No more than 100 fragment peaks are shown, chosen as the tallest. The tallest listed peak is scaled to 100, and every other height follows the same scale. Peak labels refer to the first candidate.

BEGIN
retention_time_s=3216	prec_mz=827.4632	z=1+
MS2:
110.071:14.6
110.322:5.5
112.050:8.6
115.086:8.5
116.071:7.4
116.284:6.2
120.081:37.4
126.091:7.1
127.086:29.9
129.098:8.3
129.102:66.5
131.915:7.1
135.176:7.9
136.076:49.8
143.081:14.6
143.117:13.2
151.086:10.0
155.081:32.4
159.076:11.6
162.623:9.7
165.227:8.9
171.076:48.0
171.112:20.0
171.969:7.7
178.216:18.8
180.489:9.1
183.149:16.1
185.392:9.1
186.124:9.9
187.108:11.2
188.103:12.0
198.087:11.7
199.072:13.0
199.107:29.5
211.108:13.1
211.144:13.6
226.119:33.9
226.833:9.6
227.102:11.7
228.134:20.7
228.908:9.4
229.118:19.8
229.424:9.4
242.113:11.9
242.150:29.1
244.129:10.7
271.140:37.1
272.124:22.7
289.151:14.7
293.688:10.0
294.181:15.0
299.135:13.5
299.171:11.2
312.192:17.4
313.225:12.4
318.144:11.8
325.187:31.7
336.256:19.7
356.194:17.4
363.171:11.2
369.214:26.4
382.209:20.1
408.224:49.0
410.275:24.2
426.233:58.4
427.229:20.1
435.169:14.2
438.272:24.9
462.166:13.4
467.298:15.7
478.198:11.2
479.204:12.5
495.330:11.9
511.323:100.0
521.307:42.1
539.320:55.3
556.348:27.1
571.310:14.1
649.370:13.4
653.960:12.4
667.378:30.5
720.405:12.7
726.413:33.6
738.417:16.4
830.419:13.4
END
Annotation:
143.081: y2-H2O
171.112: a2
199.107: b2
228.134: int(LGG)
271.140: y3-H2O
289.151: y3
299.171: int(GIQ)
312.192: b3
325.187: int(PLGG)
356.194: int(GGIQ)
369.214: b4
408.224: b5-H2O
426.233: b5
438.272: int(PLGGI)
511.323: a6
521.307: b6-H2O
539.320: b6
649.370: b7-H2O
667.378: b7
720.405: b8-H2O
726.413: y8
738.417: b8
Top candidate: TPLGGIQAA (0.99)
PTMs: none; Error: +1.3 ppm; Bond coverage: 8 of 8; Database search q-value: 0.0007; Protein match: Lamina-associated polypeptide 2, isoform alpha (TMPO, P42166); Taxon: Homo sapiens; Observed mass: 826.456 Da; Residues the ladder does not order: none

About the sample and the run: Origin (species): Homo sapiens. Sample conditions: extract: HLA-I bound peptides (immunoprecipitation). The spectra come from peptides that were not subjected to protease digestion. The mass spectrometer used was Orbitrap Fusion Lumos, with HCD as the fragmentation method.